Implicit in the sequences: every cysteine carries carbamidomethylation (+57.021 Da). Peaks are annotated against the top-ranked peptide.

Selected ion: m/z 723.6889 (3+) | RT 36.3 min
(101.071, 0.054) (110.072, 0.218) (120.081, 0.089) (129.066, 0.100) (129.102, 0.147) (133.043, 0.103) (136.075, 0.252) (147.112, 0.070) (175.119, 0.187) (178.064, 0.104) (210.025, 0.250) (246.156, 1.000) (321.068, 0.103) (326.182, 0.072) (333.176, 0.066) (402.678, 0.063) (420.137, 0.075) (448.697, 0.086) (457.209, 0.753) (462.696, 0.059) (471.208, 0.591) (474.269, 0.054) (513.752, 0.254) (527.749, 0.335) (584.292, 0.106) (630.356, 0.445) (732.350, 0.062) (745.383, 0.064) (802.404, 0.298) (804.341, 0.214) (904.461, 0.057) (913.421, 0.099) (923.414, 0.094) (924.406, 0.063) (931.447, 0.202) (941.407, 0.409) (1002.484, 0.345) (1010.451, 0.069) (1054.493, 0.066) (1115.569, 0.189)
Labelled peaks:
175.119 → y1 +R
246.156 → y2 +A
474.269 → y4 +LD
630.356 → y6 +GV
745.383 → y7 +D
802.404 → y8 +G
931.447 → y9 +E
1002.484 → y10 +A
1115.569 → y11 +L
321.068 → b2 +CC
420.137 → b3 +V
804.341 → b6 +IRD
402.678 → b6²⁺
941.407 → b7 +H
471.208 → b7²⁺
1054.493 → b8 +L
527.749 → b8²⁺
584.292 → b9²⁺ +L
462.696 → b7-NH3²⁺
133.043 → a1
110.072 → Imm-H
Plausible peptides:
1. CCVIRDHLLAEGDGVLDAR, confident
Modified residues: only the fixed ones
Elemental formula: C89H149N29O30S2
Calculated mass: 2168.0467 Da
Error: -0.8 ppm
Explained intensity: 65%
Bonds covered: 13 of 18
From protein: Profilin-3 (PFN3, P60673)
Protein's organism: Homo sapiens
Order not fixed by the main ion series: I4-D6, G14-V15, L16-D17

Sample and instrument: Organism(s): Homo sapiens. Experimental condition: material: ejaculated spermatozoa. Peptides were generated by digestion with trypsin. Fragmentation method: HCD.